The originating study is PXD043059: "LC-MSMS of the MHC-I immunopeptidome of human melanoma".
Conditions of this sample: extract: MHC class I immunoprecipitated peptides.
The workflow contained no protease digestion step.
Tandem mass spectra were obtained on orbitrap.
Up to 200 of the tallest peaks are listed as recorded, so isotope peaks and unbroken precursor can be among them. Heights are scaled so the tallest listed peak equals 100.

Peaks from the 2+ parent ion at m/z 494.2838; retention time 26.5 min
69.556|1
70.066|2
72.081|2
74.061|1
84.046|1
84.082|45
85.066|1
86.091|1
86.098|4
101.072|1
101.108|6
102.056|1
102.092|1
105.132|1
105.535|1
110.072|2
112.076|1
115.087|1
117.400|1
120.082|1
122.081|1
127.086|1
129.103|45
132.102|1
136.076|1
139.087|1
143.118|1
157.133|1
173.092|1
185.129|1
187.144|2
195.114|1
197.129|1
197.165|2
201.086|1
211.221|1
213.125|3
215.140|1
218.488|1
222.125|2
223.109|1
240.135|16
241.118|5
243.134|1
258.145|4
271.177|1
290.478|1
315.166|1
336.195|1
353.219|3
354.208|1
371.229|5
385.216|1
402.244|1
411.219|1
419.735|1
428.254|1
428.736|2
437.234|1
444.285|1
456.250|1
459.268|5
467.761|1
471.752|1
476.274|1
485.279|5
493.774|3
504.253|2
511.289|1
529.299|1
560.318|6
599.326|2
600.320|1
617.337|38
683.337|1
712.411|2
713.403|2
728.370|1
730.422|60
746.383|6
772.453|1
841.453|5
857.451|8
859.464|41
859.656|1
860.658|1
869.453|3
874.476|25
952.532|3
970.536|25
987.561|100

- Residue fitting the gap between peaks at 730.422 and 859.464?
  The gap amounts to 129.042; the matching residue is glutamate (E) at residue mass 129.043.

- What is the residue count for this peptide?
  9 residues long.

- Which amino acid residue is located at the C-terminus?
  Leucine or isoleucine (L/I).

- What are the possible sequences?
    KELGTGNRI (prob. 99%)

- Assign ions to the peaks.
  y1 (132.102), y3 (402.244), y4 (459.268), y5 (560.318), y6 (617.337), y7 (730.422), y8 (859.464), b2 (258.145), b3 (371.229), b4 (428.254), b5 (529.299), b8 2+ (428.736), y2-NH3 (271.177), y3-NH3 (385.216), y6-H2O (599.326), y7-H2O (712.411), y8-H2O (841.453), b2-H2O (240.135), b2-NH3 (241.118), b3-H2O (353.219), b5-H2O (511.289), b7-NH3 (683.337), b8-H2O 2+ (419.735), a1 (101.108), precursor-H2O 2+ (485.279), precursor (987.561), EL-CO internal (215.140), EL internal (243.134), immonium T (74.061), immonium E-H2O (84.046), immonium K-NH3 (84.082), immonium L/I (86.098), immonium E (102.056)

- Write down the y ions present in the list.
  y1, y3, y4, y5, y6, y7 and y8.

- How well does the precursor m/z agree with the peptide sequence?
  Calculated m/z 494.2827 implies an error of +2.2 ppm.